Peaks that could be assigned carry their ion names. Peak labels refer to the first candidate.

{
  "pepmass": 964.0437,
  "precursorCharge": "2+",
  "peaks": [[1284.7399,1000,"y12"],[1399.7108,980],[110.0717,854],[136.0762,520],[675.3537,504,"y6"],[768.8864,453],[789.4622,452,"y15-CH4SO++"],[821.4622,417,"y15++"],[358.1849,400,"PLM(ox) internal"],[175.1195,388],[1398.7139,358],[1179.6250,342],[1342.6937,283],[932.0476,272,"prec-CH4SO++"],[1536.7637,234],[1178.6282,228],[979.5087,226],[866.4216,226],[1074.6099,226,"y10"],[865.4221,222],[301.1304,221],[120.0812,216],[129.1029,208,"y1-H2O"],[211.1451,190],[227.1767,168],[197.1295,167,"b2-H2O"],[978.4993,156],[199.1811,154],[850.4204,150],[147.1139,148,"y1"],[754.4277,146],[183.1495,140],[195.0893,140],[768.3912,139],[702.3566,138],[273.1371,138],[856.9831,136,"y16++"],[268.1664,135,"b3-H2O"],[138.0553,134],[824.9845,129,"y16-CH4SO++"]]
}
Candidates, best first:
1. ITAPLM(ox)PLGKTLPC(cam)GLTK, highly likely, 90%
Modified residues: oxidation on M6 and carbamidomethylation on C14 | Theoretical neutral mass: 1926.0682 Da | Mass error: +2.4 ppm | Matched intensity: 36% | Cleavages seen: 6 of 17 | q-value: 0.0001 | Protein: Laminin subunit gamma-2 (LAMC2, Q13753) | Protein positions: 296-313 | Taxon: Homo sapiens | Order taken from the database: I1-T2, P4-M6, P7-L8, G9-L12, P13-T17

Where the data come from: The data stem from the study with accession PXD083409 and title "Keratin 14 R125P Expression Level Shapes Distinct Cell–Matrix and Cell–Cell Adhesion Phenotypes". Sample origin: Homo sapiens. The sample: material: integrin adhesion complexes from keratinocytes; time: 72 h culture; extract: DTBP-crosslinked integrin adhesion complex isolation, in-gel trypsin digestion. Digested with trypsin. Instrument = Q Exactive HF.